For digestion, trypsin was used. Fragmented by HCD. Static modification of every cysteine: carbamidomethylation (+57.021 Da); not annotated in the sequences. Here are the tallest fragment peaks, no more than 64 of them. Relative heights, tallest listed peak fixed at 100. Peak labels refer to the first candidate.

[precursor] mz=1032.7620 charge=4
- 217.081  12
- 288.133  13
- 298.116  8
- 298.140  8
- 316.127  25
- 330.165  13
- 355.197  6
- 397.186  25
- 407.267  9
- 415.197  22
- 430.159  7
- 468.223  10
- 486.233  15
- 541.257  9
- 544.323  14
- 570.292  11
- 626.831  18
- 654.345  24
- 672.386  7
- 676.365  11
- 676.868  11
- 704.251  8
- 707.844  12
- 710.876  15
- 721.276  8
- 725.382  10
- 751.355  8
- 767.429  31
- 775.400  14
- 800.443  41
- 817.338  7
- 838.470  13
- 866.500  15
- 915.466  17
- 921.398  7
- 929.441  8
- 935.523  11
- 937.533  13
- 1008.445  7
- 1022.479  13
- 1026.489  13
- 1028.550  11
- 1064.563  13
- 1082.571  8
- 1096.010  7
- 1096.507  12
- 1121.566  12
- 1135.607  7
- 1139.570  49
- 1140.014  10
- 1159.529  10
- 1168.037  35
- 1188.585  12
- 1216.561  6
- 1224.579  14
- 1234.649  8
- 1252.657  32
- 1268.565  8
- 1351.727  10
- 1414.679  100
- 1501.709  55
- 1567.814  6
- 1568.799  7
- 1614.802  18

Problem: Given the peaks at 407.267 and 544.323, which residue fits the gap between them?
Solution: A difference of 137.056 is observed; it matches histidine (H), residue mass 137.059.

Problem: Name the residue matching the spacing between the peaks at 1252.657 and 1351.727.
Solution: The interval measures 99.070 and matches valine (V), residue mass 99.068.

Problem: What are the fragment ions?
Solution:
mz,ion
407.267,y3
544.323,y4
672.386,y5
800.443,y7
915.466,y8
1028.550,y9
1188.585,y10
1414.679,y12
707.844,y12 2+
1501.709,y13
751.355,y13 2+
1614.802,y14
929.441,y16 2+
1022.479,y18 2+
1096.010,y19 2+
1168.037,y21 2+
1224.579,y22 2+
316.127,b2
415.197,b3
486.233,b4
1026.489,b9
1139.570,b10
570.292,b10 2+
1252.657,b11
626.831,b11 2+
1351.727,b12
676.365,b12 2+
1567.814,b14
1159.529,y21-NH3 2+
298.116,b2-H2O
397.186,b3-H2O
468.223,b4-H2O
1121.566,b10-H2O
1234.649,b11-H2O
710.876,b13-H2O 2+
775.400,b14-H2O 2+
288.133,a2
217.081,int SE
298.140,int APE
330.165,int SEL
355.197,int PEK
430.159,int ADNE
654.345,int PEKADI
676.868,b12 2+ 13C
1096.507,y19 2+ 13C

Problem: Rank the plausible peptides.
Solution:
#1 EWVAPEKADIIVSELLGSFADNELSPECLDGAQHFLK	99%